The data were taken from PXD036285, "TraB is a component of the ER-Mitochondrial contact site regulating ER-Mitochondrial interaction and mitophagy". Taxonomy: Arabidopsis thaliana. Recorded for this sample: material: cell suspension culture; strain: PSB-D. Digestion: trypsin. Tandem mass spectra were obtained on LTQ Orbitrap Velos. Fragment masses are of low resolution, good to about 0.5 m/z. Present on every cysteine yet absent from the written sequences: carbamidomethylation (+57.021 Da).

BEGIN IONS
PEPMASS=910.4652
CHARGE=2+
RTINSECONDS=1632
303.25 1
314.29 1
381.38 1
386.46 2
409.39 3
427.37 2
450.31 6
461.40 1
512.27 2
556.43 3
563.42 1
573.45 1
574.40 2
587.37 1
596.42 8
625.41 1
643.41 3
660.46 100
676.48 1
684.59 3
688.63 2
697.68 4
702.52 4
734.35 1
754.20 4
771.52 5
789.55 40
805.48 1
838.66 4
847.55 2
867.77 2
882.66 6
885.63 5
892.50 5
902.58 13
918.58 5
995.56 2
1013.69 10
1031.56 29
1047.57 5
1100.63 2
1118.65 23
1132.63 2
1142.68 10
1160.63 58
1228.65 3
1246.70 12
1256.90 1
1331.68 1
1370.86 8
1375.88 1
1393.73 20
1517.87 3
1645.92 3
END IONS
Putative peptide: ELAIFQSELEPIM(ox)QR
P(correct): 99%
Modifications: oxidation on M13
Formula: C80H130N20O26S
Calculated monoisotopic mass: 1818.9186 Da
Error: -1.5 ppm
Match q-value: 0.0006
Explained peaks: 303.25 = y2 +QR; 450.31 = y3 +M(ox); 563.42 = y4 +I; 660.46 = y5 +P; 902.58 = y7 +LE; 1118.65 = y9 +SE; 1246.70 = y10 +Q; 1393.73 = y11 +F; 697.68 = y11(2+); 754.20 = y12(2+) +I; 314.29 = b3 +ELA; 427.37 = b4 +I; 574.40 = b5 +F; 702.52 = b6 +Q; 918.58 = b8 +SE; 1160.63 = b10 +LE; 1370.86 = b12 +PI; 1517.87 = b13 +M(ox); 1645.92 = b14 +Q; 643.41 = y5-17; 885.63 = y7-17; 1100.63 = y9-18; 1228.65 = y10-18; 409.39 = b4-18; 556.43 = b5-18; 684.59 = b6-18; 1142.68 = b10-18; 1132.63 = a10; 789.55 = b7 or y6; 1013.69 = b9-18 or y8-18; 1031.56 = y8 or b9